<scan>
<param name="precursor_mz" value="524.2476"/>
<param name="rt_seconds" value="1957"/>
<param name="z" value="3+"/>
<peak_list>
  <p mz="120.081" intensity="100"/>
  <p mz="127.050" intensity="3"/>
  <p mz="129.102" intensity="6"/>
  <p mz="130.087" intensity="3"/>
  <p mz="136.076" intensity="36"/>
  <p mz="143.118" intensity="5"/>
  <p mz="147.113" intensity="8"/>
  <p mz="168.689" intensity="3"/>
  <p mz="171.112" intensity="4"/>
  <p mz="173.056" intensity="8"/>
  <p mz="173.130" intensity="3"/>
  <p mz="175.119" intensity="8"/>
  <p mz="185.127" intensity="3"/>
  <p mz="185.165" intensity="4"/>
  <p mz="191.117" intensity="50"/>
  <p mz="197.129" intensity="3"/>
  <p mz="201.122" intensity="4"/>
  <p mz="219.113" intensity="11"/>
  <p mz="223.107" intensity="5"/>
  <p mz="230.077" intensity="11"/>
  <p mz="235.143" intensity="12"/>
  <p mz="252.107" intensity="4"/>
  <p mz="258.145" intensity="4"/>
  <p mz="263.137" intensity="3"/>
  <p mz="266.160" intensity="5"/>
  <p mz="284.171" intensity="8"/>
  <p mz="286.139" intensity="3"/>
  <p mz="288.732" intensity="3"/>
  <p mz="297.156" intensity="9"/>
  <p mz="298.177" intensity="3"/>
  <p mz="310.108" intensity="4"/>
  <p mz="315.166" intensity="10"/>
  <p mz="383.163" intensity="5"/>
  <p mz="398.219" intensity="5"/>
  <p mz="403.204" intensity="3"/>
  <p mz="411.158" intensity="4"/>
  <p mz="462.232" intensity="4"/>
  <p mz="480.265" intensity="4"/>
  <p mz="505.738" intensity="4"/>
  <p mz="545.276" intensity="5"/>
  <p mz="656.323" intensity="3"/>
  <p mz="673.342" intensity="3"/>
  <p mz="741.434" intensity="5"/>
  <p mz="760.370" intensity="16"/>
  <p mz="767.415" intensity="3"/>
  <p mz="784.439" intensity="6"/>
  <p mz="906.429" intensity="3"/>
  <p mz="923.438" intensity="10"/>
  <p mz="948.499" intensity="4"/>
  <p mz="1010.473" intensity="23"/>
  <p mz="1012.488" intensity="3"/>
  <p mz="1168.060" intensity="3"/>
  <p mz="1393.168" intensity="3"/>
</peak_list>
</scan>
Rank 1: AFGDGLSYSQFNHK
Probability: 99%
Modifications: none | Calculated mass: 1569.7212 Da | Bonds covered: 8 of 13 | Observed mass: 1569.721 Da | Peptide ends: one end was not made by the enzyme
Interpreted peaks: 120.081 is imm F, 129.102 is y1-H2O, 130.087 is y1-NH3, 136.076 is imm Y, 143.118 is GL-CO internal, 147.113 is y1, 171.112 is GL internal, 173.056 is GD internal, 173.130 is LS-CO internal, 191.117 is a2, 201.122 is LS internal, 219.113 is b2, 230.077 is GDG internal, 252.107 is NH internal, 258.145 is GLS internal, 266.160 is y2-H2O, 284.171 is y2, 286.139 is DGL internal, 398.219 is y3, 505.738 is y8++, 673.342 is y5, 760.370 is y6, 923.438 is y7, 1010.473 is y8

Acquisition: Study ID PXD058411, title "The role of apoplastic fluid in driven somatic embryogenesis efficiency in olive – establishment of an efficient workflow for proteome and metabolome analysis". Taxon: Olea europaea subsp. europaea. Conditions of this sample: strain: cultivar Galega vulgar, embryogenic line; material: conditioned culture medium (secretome). The protease used was trypsin. The experiment used Orbitrap Exploris 240 as its mass spectrometer.